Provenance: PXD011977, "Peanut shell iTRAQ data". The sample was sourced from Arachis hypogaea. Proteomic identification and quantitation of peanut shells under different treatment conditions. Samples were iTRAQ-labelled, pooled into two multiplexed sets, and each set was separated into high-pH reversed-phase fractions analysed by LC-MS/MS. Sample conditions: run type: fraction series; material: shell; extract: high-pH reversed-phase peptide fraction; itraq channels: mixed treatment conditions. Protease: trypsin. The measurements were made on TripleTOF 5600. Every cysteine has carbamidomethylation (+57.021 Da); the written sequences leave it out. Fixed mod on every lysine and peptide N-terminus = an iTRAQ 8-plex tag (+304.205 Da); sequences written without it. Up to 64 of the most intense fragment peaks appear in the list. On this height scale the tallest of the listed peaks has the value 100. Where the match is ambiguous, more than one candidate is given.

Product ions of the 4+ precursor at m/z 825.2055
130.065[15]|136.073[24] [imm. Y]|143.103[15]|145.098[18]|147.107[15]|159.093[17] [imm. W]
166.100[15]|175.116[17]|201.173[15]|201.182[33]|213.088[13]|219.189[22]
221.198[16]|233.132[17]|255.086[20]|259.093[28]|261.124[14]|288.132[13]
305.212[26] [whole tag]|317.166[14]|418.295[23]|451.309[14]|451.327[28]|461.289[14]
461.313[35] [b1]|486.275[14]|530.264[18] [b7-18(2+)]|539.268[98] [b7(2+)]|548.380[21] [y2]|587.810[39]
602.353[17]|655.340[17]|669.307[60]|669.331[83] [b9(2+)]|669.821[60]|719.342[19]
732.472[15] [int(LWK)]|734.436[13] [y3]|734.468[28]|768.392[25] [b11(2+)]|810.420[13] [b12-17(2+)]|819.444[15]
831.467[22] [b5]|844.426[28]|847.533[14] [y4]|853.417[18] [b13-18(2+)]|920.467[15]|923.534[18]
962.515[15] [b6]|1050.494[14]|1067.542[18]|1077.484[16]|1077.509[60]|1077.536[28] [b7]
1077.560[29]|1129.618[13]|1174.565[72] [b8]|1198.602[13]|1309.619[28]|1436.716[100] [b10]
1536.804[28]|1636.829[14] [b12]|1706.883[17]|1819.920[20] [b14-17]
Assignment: RPASN[+0.9840]MDPYVVTSLIADTTILWKP
Chance of being right: 0.95
Modifications: deamidation on N5; Chemical formula: C136[13C]14H241N35[15N]2O43S; Calculated mass: 3296.7940 Da; Cleavages seen: 12 of 23; From protein: Glutamine synthetase (Ahy_B05g075516, A0A444Z1D2); Position in protein: 334-357; Taxon: Arachis hypogaea; Observed mass: 3296.793 Da; Order not shown by the fragments: P2-N5, S13-I20, K23-P24